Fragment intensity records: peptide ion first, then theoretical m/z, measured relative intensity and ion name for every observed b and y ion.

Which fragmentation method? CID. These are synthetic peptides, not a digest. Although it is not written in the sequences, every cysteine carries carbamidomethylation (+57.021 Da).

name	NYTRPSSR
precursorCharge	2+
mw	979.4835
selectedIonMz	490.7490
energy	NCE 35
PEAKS
> 175.119[18%] = y_1
> 223.622[3%] = y_4²⁺
> 262.151[5%] = y_2
> 278.114[13%] = b_2
> 301.672[4%] = y_5²⁺
> 316.661[3%] = b_5²⁺
> 349.183[3%] = y_3
> 352.196[13%] = y_6²⁺
> 360.177[4%] = b_6²⁺
> 379.161[7%] = b_3
> 403.693[9%] = b_7²⁺
> 433.728[31%] = y_7²⁺
> 446.236[100%] = y_4
> 535.262[37%] = b_4
> 602.337[51%] = y_5
> 632.315[1%] = b_5
> 703.385[6%] = y_6
> 719.347[6%] = b_6
> 806.379[19%] = b_7
//

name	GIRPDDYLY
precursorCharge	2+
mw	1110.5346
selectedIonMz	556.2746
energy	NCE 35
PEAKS
> 182.081[29%] = y_1
> 295.165[16%] = y_2
> 327.214[9%] = b_3
> 409.196[5%] = b_7²⁺
> 424.267[2%] = b_4
> 458.229[2%] = y_3
> 465.738[70%] = b_8²⁺
> 527.764[12%] = y_8²⁺
> 539.294[4%] = b_5
> 654.321[4%] = b_6
> 785.335[10%] = y_6
> 817.384[40%] = b_7
> 930.468[100%] = b_8
> 941.436[2%] = y_7
//

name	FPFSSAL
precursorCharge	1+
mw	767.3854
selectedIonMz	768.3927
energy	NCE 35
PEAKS
> 245.128[17%] = b_2
> 377.203[4%] = y_4
> 392.197[34%] = b_3
> 479.229[28%] = b_4
> 524.271[9%] = y_5
> 566.261[29%] = b_5
> 621.324[32%] = y_6
> 637.298[100%] = b_6
//

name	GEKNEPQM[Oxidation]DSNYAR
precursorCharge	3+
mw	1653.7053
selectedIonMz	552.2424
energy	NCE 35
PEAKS
> 175.119[4%] = y_1
> 187.071[10%] = b_2
> 246.156[6%] = y_2
> 315.166[3%] = b_3
> 328.156[4%] = b_6²⁺
> 363.164[1%] = y_6²⁺
> 392.185[17%] = b_7²⁺
> 409.219[14%] = y_3
> 429.209[8%] = b_4
> 436.682[26%] = y_7²⁺
> 465.703[21%] = b_8²⁺
> 500.711[10%] = y_8²⁺
> 523.262[43%] = y_4
> 558.252[10%] = b_5
> 566.732[4%] = b_10²⁺
> 610.294[27%] = y_5
> 613.759[1%] = y_10²⁺
> 623.754[5%] = b_11²⁺
> 655.305[3%] = b_6
> 670.780[15%] = y_11²⁺
> 705.286[10%] = b_12²⁺
> 725.321[57%] = y_6
> 734.828[100%] = y_12²⁺
> 740.804[5%] = b_13²⁺
> 783.363[14%] = b_7
> 872.357[38%] = y_7
> 930.399[2%] = b_8
//

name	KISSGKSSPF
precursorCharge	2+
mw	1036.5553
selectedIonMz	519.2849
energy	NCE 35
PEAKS
> 242.186[10%] = b_2
> 263.139[34%] = y_2
> 301.187[1%] = b_6²⁺
> 329.218[3%] = b_3
> 350.171[6%] = y_3
> 388.219[1%] = b_8²⁺
> 398.695[2%] = y_8²⁺
> 416.250[2%] = b_4
> 437.203[10%] = y_4
> 455.237[2%] = y_9²⁺
> 473.272[3%] = b_5
> 565.298[2%] = y_5
> 601.367[11%] = b_6
> 622.320[7%] = y_6
> 688.399[2%] = b_7
> 709.352[12%] = y_7
> 775.431[25%] = b_8
> 796.384[100%] = y_8
> 909.468[44%] = y_9
//

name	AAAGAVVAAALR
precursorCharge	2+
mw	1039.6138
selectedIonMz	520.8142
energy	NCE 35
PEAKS
> 175.119[9%] = y_1
> 214.119[4%] = b_3
> 271.140[9%] = b_4
> 288.203[23%] = y_2
> 342.177[32%] = b_5
> 359.240[39%] = y_3
> 385.748[4%] = y_8²⁺
> 414.259[5%] = y_9²⁺
> 430.277[53%] = y_4
> 441.246[63%] = b_6
> 449.777[33%] = y_10²⁺
> 485.296[7%] = y_11²⁺
> 501.314[61%] = y_5
> 540.314[28%] = b_7
> 600.383[100%] = y_6
> 611.351[43%] = b_8
> 682.388[30%] = b_9
> 699.451[60%] = y_7
> 753.425[21%] = b_10
> 770.488[11%] = y_8
> 827.510[16%] = y_9
> 866.509[10%] = b_11
> 898.547[12%] = y_10
//

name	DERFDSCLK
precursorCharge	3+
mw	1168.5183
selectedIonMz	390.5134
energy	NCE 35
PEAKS
> 130.602[5%] = y_2²⁺
> 147.113[6%] = y_1
> 201.093[6%] = b_3²⁺
> 245.077[17%] = b_2
> 254.133[6%] = y_4²⁺
> 260.197[20%] = y_2
> 274.627[2%] = b_4²⁺
> 311.647[5%] = y_5²⁺
> 332.140[32%] = b_5²⁺
> 375.656[16%] = b_6²⁺
> 385.181[48%] = y_6²⁺
> 401.178[8%] = b_3
> 420.228[14%] = y_3
> 455.672[3%] = b_7²⁺
> 463.232[100%] = y_7²⁺
> 507.260[40%] = y_4
> 512.214[3%] = b_8²⁺
> 527.753[15%] = y_8²⁺
> 548.246[7%] = b_4
> 622.286[12%] = y_5
> 663.273[3%] = b_5
> 769.355[2%] = y_6
//

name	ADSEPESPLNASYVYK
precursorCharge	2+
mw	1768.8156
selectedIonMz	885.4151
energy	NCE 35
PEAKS
> 310.176[7%] = y_2
> 403.146[10%] = b_4
> 409.245[6%] = y_3
> 500.199[5%] = b_5
> 571.298[2%] = y_10²⁺
> 572.308[10%] = y_4
> 629.241[7%] = b_6
> 659.340[12%] = y_5
> 684.346[100%] = y_12²⁺
> 716.273[21%] = b_7
> 730.377[10%] = y_6
> 748.867[6%] = y_13²⁺
> 792.383[10%] = y_14²⁺
> 844.420[10%] = y_7
> 926.410[4%] = b_9
> 957.504[2%] = y_8
> 1040.453[4%] = b_10
> 1054.557[67%] = y_9
> 1111.490[6%] = b_11
> 1141.589[29%] = y_10
> 1198.522[4%] = b_12
> 1270.631[5%] = y_11
> 1361.586[5%] = b_13
> 1367.684[78%] = y_12
> 1460.654[10%] = b_14
> 1623.717[4%] = b_15
//

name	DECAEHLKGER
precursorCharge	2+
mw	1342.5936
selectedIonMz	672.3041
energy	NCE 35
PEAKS
> 245.077[4%] = b_2
> 304.162[2%] = y_2
> 361.183[53%] = y_3
> 370.214[6%] = y_6²⁺
> 405.107[13%] = b_3
> 434.735[3%] = y_7²⁺
> 470.254[7%] = y_8²⁺
> 476.145[7%] = b_4
> 489.278[52%] = y_4
> 550.269[75%] = y_9²⁺
> 585.248[2%] = b_10²⁺
> 602.362[42%] = y_5
> 605.187[8%] = b_5
> 614.791[100%] = y_10²⁺
> 739.421[73%] = y_6
> 742.246[27%] = b_6
> 855.330[50%] = b_7
> 868.464[28%] = y_7
> 939.501[24%] = y_8
> 983.425[27%] = b_8
> 1040.447[3%] = b_9
> 1099.531[4%] = y_9
> 1169.489[32%] = b_10
//

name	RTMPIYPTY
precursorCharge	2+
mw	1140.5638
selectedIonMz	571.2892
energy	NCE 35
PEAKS
> 182.081[4%] = y_1
> 283.129[2%] = y_2
> 380.182[79%] = y_3
> 389.197[6%] = b_3
> 430.228[4%] = b_7²⁺
> 480.752[12%] = b_8²⁺
> 543.245[23%] = y_4
> 599.333[18%] = b_5
> 753.382[6%] = y_6
> 762.397[100%] = b_6
> 960.497[12%] = b_8
//

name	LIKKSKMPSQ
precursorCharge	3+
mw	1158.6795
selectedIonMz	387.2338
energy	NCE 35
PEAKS
> 147.076[24%] = y_1
> 227.175[35%] = b_2
> 234.108[2%] = y_2
> 242.186[8%] = b_4²⁺
> 285.702[4%] = b_5²⁺
> 331.161[6%] = y_3
> 339.168[39%] = y_6²⁺
> 349.750[18%] = b_6²⁺
> 355.270[14%] = b_3
> 403.215[6%] = y_7²⁺
> 415.270[12%] = b_7²⁺
> 462.202[8%] = y_4
> 463.796[16%] = b_8²⁺
> 467.263[69%] = y_8²⁺
> 483.365[8%] = b_4
> 507.312[100%] = b_9²⁺
> 523.805[37%] = y_9²⁺
> 677.329[2%] = y_6
> 805.424[2%] = y_7
//